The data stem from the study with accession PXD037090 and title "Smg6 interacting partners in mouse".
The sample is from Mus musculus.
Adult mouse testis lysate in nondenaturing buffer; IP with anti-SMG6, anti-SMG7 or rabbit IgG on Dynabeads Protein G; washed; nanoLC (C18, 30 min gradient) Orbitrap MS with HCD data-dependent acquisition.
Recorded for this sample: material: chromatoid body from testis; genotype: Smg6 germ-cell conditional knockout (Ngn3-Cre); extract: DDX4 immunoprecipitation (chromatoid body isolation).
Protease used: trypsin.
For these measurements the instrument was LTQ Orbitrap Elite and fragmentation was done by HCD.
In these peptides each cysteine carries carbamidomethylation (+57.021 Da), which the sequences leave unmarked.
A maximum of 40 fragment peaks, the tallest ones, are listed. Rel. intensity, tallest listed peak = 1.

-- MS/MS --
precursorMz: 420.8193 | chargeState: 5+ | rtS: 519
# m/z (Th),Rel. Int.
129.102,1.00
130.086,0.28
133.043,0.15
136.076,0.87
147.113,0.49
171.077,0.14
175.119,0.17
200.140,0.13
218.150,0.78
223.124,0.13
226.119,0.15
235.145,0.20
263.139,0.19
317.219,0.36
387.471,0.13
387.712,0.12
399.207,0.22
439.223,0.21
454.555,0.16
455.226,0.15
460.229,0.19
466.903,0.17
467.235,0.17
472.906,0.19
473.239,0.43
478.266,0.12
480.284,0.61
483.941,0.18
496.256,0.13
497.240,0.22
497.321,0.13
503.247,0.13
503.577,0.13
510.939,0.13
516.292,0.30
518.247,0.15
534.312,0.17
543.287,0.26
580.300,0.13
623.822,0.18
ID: TDKQPAQRPSHCTIYVAK
Estimated probability: 0.99
PTMs: only the fixed ones
Elemental formula: C90H146N28O28S
Matched intensity: 65%
Bond coverage: 9 of 17
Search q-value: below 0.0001
Residues the ladder does not order: T1-Q4, A6-S10, C12-T13
Assignments:
147.113  y1+
218.150  y2+
317.219  y3+
480.284  y4+
496.256  y8++
510.939  y13+++
543.287  y14+++
473.239  b4+
623.822  b11++
503.247  b13+++
129.102  y1-H2O+
130.086  y1-NH3+
200.140  y2-H2O+
455.226  b4-H2O+
226.119  int. QP
235.145  int. YV-CO
263.139  int. YV
133.043  imm(C(cam))
136.076  imm(Y)